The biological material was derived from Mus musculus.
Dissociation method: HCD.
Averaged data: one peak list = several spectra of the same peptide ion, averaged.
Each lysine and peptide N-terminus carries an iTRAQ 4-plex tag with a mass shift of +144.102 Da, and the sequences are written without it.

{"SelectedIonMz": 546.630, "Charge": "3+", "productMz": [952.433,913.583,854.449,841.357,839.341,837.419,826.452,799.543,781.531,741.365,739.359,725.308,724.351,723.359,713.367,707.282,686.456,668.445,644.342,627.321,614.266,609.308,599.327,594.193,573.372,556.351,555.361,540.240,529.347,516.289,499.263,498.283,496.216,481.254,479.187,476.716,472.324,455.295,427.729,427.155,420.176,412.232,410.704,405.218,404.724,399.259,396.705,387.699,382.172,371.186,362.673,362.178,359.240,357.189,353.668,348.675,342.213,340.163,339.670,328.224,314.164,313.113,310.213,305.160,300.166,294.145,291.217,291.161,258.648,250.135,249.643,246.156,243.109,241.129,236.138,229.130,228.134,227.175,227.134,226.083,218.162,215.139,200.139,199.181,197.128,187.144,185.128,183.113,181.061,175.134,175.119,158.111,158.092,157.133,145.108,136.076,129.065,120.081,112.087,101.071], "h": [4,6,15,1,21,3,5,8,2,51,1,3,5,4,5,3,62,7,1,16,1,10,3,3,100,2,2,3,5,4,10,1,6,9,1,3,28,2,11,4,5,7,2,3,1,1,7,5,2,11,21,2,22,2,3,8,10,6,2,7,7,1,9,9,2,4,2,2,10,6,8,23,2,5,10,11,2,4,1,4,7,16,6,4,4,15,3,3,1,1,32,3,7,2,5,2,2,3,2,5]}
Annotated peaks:
imm(Q): 101.07
imm(R-NH3): 112.09
whole tag: 145.11
int. LA-CO: 157.13
y1-NH3: 158.09
y1: 175.12
int. LA: 185.13
int. LT-CO: 187.14
int. LT-H2O: 197.13
int. LL-CO: 199.18
int. NL-CO: 200.14
int. LT: 215.14
int. LL: 227.18
int. NL: 228.13
y2-NH3: 229.13
int. QN: 243.11
y2: 246.16
int. LLT-H2O: 310.21
int. LLT: 328.22
y3-NH3: 342.21
y3: 359.24
int. TLLA: 399.26
b3-H3PO4: 412.23
y4-NH3: 455.30
y4: 472.32
b4-H3PO4: 499.26
y5-H2O: 555.36
y5-NH3: 556.35
y5: 573.37
b5-H3PO4: 627.32
y6-H2O: 668.45
y6: 686.46
b5-H2O: 707.28
b6-H3PO4: 741.37
y7-H2O: 781.53
y7: 799.54
b6: 839.34
b7-H3PO4: 854.45
y8: 913.58
b7: 952.43
Call: T(ph)PSSQNLLTLLAR
Confidence in the match: 60%
Alternative assignments: TPS(ph)SQNLLTLLAR 35%; TPSS(ph)QNLLTLLAR 5%